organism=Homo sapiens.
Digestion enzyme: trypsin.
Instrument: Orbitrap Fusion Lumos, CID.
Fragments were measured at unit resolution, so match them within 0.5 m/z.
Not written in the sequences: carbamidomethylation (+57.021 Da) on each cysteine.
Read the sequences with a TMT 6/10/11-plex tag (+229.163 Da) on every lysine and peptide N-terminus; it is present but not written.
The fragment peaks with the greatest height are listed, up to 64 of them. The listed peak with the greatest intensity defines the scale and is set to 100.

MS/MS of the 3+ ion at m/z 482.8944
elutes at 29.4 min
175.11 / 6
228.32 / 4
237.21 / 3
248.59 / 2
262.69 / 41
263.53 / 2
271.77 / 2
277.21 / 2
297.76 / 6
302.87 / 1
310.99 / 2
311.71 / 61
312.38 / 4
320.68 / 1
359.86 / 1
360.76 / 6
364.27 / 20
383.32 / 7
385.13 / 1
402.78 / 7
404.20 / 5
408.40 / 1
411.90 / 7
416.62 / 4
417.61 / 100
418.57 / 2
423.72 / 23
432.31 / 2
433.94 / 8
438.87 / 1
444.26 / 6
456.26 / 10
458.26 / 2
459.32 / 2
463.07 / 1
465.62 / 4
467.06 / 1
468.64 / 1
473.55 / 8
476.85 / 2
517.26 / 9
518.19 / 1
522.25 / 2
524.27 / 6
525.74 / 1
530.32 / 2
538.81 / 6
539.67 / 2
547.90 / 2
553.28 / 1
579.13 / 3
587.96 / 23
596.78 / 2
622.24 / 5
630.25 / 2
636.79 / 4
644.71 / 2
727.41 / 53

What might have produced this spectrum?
{"S(+79.97)RS(+79.97)PLLNDR": "secure"}

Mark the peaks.
175.11 -> y(1)+; 228.32 -> b(2)-H3PO4++; 311.71 -> b(3)-H3PO4++; 364.27 -> y(6)++; 404.20 -> y(3)+; 416.62 -> b(5)-H3PO4++; 473.55 -> b(6)-H3PO4++; 517.26 -> y(4)+; 518.19 -> y(4)+ iso1; 587.96 -> b(8)-H3PO4++; 622.24 -> b(3)-H3PO4+; 636.79 -> b(8)++; 727.41 -> y(6)+

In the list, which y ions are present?
y1, y3, y4 and y6.

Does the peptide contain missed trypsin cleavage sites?
Missed cleavages: 1; C-terminal to R2.

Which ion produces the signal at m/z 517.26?
It is y(4)+ at m/z 517.26: the last 4 residues (LNDR), charge 1+.

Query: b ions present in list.
b8.